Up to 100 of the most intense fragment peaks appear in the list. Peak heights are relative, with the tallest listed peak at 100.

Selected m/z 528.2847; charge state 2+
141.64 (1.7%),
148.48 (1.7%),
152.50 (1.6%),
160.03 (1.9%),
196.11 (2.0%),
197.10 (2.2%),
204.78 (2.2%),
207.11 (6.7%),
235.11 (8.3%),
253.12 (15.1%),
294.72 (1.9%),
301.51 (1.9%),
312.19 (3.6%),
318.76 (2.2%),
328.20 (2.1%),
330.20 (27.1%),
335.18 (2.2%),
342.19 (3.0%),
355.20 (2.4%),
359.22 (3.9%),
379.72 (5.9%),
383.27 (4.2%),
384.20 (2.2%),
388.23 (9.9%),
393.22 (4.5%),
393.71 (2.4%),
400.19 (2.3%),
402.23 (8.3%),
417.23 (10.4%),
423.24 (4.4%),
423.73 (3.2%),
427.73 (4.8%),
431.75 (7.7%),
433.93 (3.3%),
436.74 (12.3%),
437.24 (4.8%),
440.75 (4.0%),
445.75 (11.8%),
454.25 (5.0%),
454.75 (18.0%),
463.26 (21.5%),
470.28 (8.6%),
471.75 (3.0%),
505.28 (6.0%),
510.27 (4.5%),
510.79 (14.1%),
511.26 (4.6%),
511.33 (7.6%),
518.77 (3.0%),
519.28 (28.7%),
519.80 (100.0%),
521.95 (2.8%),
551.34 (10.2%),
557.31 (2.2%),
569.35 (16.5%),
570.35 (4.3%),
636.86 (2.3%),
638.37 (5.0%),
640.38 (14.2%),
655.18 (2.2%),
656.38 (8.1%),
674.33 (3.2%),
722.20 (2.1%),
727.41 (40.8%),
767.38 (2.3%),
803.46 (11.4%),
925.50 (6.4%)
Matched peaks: {"519.28": "p-H2O 2+", "569.35": "b5", "253.12": "y2", "436.74": "b8-H2O 2+", "445.75": "b8 2+", "803.46": "b7", "551.34": "b5-H2O", "470.28": "b4", "402.23": "b7 2+", "235.11": "y2-H2O", "656.38": "b6", "638.37": "b6-H2O", "437.24": "b8-NH3 2+", "393.22": "b7-H2O 2+", "342.19": "b3", "393.71": "b7-NH3 2+", "400.19": "y3", "197.10": "b2-NH3"}
Possible identities:
1. GRQKVSFSF (prob. 99%)
Mods: none
Molecular formula: C48H74N14O13
Error: -1.1 ppm
Protein match: Histone-lysine N-methyltransferase SETD2 (SETD2, Q9BYW2)
Location: 69-77
Precursor neutral mass: 1054.555 Da
Residues the ladder does not order: G1-Q3
Likely also present: RLIQESPTL (2+, m/z 528.81): y3 330.20, b3 383.27, y4 417.23, b4 511.33, b5 640.38, b6 727.41, b8 925.50

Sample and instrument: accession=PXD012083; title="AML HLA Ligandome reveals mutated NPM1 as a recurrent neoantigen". organism=Homo sapiens. Cell lysis, HLA class I capture with W6/32 or HLA-DR capture with L243 on Protein A Sepharose, acetic acid elution, MWCO filtration, C18 StageTip desalting; nanoLC-MS/MS on in-house C18 columns, Orbitrap Elite (patients) or Fusion Lumos (cell lines). Experimental condition: material: peripheral blood mononuclear cells; clinical group: acute myeloid leukemia; extract: HLA-bound peptides (immunoprecipitation). Peptides analyzed as is, no protease digest. The fragmentation method was CID.